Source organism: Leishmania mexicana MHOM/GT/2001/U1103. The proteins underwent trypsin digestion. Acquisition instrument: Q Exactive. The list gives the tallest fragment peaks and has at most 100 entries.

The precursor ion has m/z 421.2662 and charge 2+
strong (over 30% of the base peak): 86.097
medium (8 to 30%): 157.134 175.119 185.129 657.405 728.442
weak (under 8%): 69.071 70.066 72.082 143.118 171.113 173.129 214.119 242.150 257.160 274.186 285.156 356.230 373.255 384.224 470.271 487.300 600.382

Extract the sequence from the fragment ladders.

The precursor ion at m/z 421.2662 carries charge 2+, so its neutral mass is 840.518 Da.

y series read C-terminus first; origin at water plus a proton (19.018):
y1 175.119: +156.101 = R
y2 274.186: +99.067 = V
y3 373.255: +99.069 = V
y4 487.300: +114.045 = N
y5 600.382: +113.082 = L/I
y6 657.405: +57.023 = G
y7 728.442: +71.037 = A
Final y -> MH+: 113.08 = L/I

For the b series, read from the N-terminus and start from a proton (1.007):
b2 185.129: +184.122 = perhaps A + L/I (order unknown)
b3 242.150: +57.021 = G

We match the spectrum to IAGLNVVR, calculated mass 840.518 Da. The masses do not tell L from I, so that choice is not read from the ladders.

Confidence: confident, 99%
Assigned peaks: 72.08: imm(V) | 86.10: imm(L/I) | 143.12: int(GL-CO) | 157.13: a2 | 171.11: int(GL) | 175.12: y1 | 185.13: b2 | 214.12: int(NV) | 242.15: b3 | 257.16: y2-NH3 | 274.19: y2 | 285.16: int(GLN) | 356.23: y3-NH3 | 373.26: y3 | 384.22: int(GLNV) | 470.27: y4-NH3 | 487.30: y4 | 600.38: y5 | 657.41: y6 | 728.44: y7